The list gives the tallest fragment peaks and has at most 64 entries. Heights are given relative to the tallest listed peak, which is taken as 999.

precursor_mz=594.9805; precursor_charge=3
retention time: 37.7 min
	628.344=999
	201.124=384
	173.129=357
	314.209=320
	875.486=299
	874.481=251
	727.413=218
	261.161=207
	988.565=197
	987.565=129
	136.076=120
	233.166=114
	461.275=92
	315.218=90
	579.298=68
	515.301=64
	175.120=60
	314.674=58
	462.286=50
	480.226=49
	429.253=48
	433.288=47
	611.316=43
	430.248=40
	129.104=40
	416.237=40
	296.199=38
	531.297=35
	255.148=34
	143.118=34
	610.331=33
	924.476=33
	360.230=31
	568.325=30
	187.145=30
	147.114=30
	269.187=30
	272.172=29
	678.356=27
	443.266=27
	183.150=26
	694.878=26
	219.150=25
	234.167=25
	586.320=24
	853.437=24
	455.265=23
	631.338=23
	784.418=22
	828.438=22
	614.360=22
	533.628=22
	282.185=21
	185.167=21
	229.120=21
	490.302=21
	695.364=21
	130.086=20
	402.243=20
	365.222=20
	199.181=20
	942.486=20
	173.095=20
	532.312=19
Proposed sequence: (cam)-IGVQLTDSAYVVASM(ox)R
Match confidence: low, 40%
Lower-ranked matches: other, low, 60%
Assigned peaks: imm(Y) (136.076), a(1) (143.118), y(1) (175.120), b(4) (455.265), y(4) (480.226), y(5) (579.298), y(6)-CH4SO (614.360), y(6) (678.356), b(7) (784.418), b(8)-H2O (853.437), b(9)-H2O (924.476), b(9) (942.486)

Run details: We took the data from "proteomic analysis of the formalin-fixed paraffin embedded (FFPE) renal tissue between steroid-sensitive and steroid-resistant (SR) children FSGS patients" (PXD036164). The sample was sourced from Homo sapiens. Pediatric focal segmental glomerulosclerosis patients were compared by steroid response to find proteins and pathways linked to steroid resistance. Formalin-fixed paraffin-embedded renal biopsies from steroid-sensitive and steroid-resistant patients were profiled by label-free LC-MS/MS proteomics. Sample conditions: material: kidney biopsy, formalin-fixed paraffin-embedded; clinical group: focal segmental glomerulosclerosis (children). Proteolysis was carried out with trypsin. Instrument and fragmentation method: Q Exactive HF, HCD.